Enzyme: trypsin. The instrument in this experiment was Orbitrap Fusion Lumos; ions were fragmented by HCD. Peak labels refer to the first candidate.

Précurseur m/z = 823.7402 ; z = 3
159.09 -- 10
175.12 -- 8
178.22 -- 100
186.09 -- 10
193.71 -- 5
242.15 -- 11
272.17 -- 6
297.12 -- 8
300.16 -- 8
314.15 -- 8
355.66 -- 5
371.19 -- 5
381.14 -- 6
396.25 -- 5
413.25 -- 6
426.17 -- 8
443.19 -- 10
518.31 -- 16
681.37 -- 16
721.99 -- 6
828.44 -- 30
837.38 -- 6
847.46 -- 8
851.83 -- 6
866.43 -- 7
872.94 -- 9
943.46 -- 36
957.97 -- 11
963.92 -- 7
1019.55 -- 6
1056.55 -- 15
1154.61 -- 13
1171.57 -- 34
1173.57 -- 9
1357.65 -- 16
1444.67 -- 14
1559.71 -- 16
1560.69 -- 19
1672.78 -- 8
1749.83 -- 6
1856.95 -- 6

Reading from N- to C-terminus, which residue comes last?
That is arginine (R).

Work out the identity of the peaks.
- y1+ +R, 175.12
- y3+ +TK[GG], 518.31
- y4+ +Y, 681.37
- y5+ +F, 828.44
- y6+ +D, 943.46
- y7+ +L, 1056.55
- y8+ +D, 1171.57
- y9+ +W, 1357.65
- y10+ +S, 1444.67
- y11+ +D, 1559.71
- y12+ +L, 1672.78
- y14+ +LA, 1856.95
- b2+ +AN, 186.09
- b3+ +Q, 314.15
- b4+ +E, 443.19
- b3-NH3+, 297.12
- b4-NH3+, 426.17
- GLA internal, 242.15
- QEL internal, 371.19
- imm. W, 159.09

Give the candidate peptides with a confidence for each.
ANQELGLALDSWDLDFYTK[GG]R (confidence 0.99)